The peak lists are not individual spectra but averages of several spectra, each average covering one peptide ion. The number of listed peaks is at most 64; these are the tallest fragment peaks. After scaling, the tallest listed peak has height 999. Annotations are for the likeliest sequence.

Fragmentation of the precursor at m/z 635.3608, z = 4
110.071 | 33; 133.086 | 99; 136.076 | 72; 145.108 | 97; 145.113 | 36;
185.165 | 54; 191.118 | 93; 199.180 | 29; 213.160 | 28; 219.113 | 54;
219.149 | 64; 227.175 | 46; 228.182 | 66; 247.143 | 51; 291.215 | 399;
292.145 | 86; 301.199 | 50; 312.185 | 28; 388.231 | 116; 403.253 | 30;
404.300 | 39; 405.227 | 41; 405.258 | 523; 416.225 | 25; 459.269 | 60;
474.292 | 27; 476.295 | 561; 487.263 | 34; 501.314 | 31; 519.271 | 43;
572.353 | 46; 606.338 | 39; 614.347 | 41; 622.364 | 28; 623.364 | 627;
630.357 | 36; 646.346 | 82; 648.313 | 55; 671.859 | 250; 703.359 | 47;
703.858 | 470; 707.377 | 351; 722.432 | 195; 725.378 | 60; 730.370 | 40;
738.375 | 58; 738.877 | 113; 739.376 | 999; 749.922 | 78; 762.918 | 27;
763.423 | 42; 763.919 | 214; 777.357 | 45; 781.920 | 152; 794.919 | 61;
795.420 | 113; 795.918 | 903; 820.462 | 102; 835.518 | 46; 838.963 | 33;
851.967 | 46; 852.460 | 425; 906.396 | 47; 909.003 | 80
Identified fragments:
mz,ion
291.215,y1
405.258,y2
476.295,y3
623.364,y4
312.185,y4^2+
722.432,y5
835.518,y6
292.145,b1
405.227,b2
519.271,b3
648.313,b4
777.357,b5
906.396,b6
646.346,b8^2+
703.858,b9^2+
739.376,b10^2+
795.918,b11^2+
852.460,b12^2+
909.003,b13^2+
388.231,y2-NH3
459.269,y3-NH3
606.338,y4-NH3
730.370,b10-H2O^2+
185.165,internal LV-CO
191.118,internal FA-CO
199.180,internal II-CO
213.160,internal LV
219.113,internal FA
219.149,internal VF-CO
227.175,internal II
247.143,internal VF
501.314,internal LK(itraq4)D
572.353,internal LK(itraq4)DA
630.357,internal ELK(itraq4)D
145.108,tag ion
ID: (itraq4)-M(ox)INEEELK(itraq4)DAIILVFANK(itraq4), 99%
Mods: an iTRAQ 4-plex tag on the N-terminus, oxidation on M1, an iTRAQ 4-plex tag on K8 and an iTRAQ 4-plex tag on K18 | Explained intensity: 74% | Bond coverage: 16 of 17 | Protein: ADP-ribosylation factor 1 (ARF1, Q7KQL3) | Location: 110-127 | Order not fixed by the main ion series: L7-K8

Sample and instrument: The specimen is from Plasmodium falciparum. Frag. method: HCD.